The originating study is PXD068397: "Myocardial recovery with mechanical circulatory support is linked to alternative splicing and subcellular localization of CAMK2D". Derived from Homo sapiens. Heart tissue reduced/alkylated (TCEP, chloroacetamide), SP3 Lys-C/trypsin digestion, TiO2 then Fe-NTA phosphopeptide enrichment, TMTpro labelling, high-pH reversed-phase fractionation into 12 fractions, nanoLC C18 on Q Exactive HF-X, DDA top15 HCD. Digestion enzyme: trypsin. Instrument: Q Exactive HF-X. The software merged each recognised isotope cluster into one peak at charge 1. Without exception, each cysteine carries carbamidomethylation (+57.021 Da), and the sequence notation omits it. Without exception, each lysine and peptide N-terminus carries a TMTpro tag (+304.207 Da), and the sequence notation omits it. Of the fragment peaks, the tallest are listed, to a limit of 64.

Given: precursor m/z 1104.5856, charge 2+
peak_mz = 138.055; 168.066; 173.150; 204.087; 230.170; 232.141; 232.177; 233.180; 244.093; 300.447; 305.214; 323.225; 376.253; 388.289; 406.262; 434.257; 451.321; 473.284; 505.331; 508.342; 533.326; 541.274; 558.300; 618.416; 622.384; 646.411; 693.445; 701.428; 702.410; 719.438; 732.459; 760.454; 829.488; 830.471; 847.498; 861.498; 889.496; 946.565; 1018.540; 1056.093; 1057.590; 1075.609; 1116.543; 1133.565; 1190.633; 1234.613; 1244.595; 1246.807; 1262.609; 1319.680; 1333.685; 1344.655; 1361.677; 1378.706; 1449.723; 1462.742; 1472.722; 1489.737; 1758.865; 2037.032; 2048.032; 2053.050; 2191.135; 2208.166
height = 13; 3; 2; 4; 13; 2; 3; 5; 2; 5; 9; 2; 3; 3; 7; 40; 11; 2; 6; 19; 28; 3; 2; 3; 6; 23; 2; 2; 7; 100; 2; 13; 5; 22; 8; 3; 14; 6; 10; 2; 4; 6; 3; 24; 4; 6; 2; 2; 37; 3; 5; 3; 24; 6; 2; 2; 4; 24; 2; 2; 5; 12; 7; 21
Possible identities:
- EVLNEEDEVQPNGK, near certain
Mods: only the fixed ones | Calculated mass: 2207.1567 Da | Mass error: -0.0 ppm | Intensity explained: 82% | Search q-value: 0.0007 | Observed mass: 2207.157 Da | Order taken from the database: none
Assigned peaks: [(244.09, "internal NE"), (305.21, "tag ion"), (406.26, "a1"), (434.26, "b1"), (451.32, "y1"), (505.33, "a2"), (508.34, "y2"), (533.33, "b2"), (618.42, "a3"), (622.38, "y3"), (646.41, "b3"), (701.43, "y4-H2O"), (702.41, "y4-NH3"), (719.44, "y4"), (732.46, "a4"), (760.45, "b4"), (830.47, "y5-NH3"), (847.50, "y5"), (861.50, "a5"), (889.50, "b5"), (946.57, "y6"), (1018.54, "b6"), (1057.59, "y7-H2O"), (1075.61, "y7"), (1116.54, "b7-NH3"), (1133.57, "b7"), (1190.63, "y8"), (1234.61, "a8"), (1244.60, "b8-H2O"), (1262.61, "b8"), (1319.68, "y9"), (1333.69, "a9"), (1344.66, "b9-NH3"), (1361.68, "b9"), (1472.72, "b10-NH3"), (1489.74, "b10"), (2208.17, "parent")]